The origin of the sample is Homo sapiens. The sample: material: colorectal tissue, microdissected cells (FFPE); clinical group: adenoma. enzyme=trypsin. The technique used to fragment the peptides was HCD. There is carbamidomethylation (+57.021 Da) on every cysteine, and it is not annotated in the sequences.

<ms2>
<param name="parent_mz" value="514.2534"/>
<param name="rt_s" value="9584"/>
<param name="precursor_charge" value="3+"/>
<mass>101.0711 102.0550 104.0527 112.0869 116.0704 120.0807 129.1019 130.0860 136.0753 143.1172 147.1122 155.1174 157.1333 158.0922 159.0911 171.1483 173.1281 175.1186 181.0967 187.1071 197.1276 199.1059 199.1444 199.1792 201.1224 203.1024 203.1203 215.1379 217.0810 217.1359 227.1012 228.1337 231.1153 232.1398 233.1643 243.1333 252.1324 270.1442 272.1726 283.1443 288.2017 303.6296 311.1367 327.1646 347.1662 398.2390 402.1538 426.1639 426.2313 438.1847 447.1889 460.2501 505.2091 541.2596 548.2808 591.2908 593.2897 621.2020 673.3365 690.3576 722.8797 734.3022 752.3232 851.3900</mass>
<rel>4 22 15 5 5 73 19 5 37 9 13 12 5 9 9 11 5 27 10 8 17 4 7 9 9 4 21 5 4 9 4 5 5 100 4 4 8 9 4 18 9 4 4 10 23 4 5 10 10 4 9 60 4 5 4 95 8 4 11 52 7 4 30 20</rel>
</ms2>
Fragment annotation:
- y1 +R, 175.1186
- y2 +G, 232.1398
- y3 +D, 347.1662
- y4 +L, 460.2501
- y5 +M, 591.2908
- y6 +V, 690.3576
- b2 +FY, 311.1367
- b3 +D, 426.1639
- b7, 752.3232
- b8 +V, 851.3900
- y1-17, 158.0922
- y6-17, 673.3365
- b4-18, 505.2091
- a2, 283.1443
- int(VV-28), 171.1483
- int(PT-18), 181.0967
- int(PT), 199.1059
- int(VV), 199.1444
- int(VM-28), 203.1203
- int(AGV), 228.1337
- int(VM), 231.1153
- int(PTA-18), 252.1324
- int(PTA), 270.1442
- int(PTAG), 327.1646
- int(PTAGV), 426.2313
- immonium M, 104.0527
- immonium R-17, 112.0869
- immonium F, 120.0807
- immonium Y, 136.0753
Rank 1: FYDPTAGVVMLDGR
Confidence in the match: confident
Mods: none
Precursor mass error: -0.5 ppm
Taxon: Homo sapiens
Neutral mass: 1539.738 Da
Order taken from the database: F1-Y2, P4-G7